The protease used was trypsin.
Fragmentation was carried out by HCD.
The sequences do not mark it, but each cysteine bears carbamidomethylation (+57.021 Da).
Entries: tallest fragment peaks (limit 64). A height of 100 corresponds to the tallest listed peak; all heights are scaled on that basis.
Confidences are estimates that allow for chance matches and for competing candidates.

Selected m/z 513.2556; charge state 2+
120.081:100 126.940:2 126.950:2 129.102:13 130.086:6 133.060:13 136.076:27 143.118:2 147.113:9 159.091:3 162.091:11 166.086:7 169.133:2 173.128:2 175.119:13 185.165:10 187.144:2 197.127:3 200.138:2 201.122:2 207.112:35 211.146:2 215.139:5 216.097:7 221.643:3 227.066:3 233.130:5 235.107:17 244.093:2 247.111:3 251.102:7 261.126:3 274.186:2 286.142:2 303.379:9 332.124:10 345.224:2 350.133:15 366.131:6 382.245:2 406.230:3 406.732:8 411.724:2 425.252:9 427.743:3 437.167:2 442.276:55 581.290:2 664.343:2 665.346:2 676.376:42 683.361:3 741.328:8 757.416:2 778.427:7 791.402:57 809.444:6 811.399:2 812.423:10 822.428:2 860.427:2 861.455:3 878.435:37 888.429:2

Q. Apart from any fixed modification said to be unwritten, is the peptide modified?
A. Nope.

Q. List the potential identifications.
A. FSDYAPLGR (99%)

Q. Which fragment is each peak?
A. 120.081 (imm. F) | 136.076 (imm. Y) | 175.119 (y1+) | 207.112 (a2+) | 211.146 (internal PL) | 221.643 (y4++) | 235.107 (b2+) | 332.124 (b3-H2O+) | 345.224 (y3+) | 350.133 (b3+) | 366.131 (internal SDY) | 425.252 (y4-NH3+) | 437.167 (internal SDYA) | 442.276 (y4+) | 676.376 (y6+) | 791.402 (y7+) | 860.427 (y8-H2O+) | 878.435 (y8+)

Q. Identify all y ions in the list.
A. y1, y3, y4, y6, y7 and y8.

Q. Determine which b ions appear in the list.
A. b2 and b3.